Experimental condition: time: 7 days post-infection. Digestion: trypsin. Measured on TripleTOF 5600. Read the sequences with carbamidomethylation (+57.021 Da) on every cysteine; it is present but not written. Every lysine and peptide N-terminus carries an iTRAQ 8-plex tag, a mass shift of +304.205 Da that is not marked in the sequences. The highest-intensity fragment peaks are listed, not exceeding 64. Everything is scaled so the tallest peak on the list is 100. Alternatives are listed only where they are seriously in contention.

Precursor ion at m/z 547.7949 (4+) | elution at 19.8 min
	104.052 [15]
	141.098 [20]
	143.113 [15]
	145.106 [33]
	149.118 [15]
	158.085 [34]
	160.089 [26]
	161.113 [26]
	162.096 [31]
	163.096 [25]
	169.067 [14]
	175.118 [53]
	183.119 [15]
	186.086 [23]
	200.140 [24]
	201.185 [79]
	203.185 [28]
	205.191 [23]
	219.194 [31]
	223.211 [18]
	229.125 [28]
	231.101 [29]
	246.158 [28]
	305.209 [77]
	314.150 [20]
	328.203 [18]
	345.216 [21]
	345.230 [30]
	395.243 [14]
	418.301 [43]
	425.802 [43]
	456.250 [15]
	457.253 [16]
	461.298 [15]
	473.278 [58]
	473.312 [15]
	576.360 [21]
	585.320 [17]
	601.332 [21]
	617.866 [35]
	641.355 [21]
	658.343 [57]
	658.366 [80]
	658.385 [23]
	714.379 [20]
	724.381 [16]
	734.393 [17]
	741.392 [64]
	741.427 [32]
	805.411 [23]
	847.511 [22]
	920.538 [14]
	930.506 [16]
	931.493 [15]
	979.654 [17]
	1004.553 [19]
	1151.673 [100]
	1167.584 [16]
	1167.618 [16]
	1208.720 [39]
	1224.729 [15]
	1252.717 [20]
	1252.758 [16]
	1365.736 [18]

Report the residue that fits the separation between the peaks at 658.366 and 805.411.
Spacing 147.045 -> methionine (M) with oxidation, residue mass 147.035.

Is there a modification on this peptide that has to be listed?
Modified: yes (oxidation on M8).

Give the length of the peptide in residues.
Peptide length = 14 residues.

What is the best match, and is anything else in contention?
LKEGDTMM(ox)GQQVAR
Reliability: probable, 85%
Could also be: LKEGDTM(ox)MGQQVAR [outside chance, 15%]
The peaks do not settle the modification site.

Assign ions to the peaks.
175.118 y1+, 246.158 y2+, 345.230 y3+, 473.278 y4+, 601.332 y5+, 658.366 y6+, 805.411 y7+, 418.301 b1+, 425.802 b2++, 979.654 b3+, 1151.673 b5+, 1252.717 b6+, 229.125 y2-NH3+, 328.203 y3-NH3+, 456.250 y4-NH3+, 617.866 b6-H2O++, 104.052 M immonium

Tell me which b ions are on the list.
b1, b2, b3, b5 and b6.

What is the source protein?
Prostaglandin reductase 1 (PTGR1, A0ABI7WG65), residues 90 to 103.

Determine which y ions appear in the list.
y1, y2, y3, y4, y5, y6 and y7.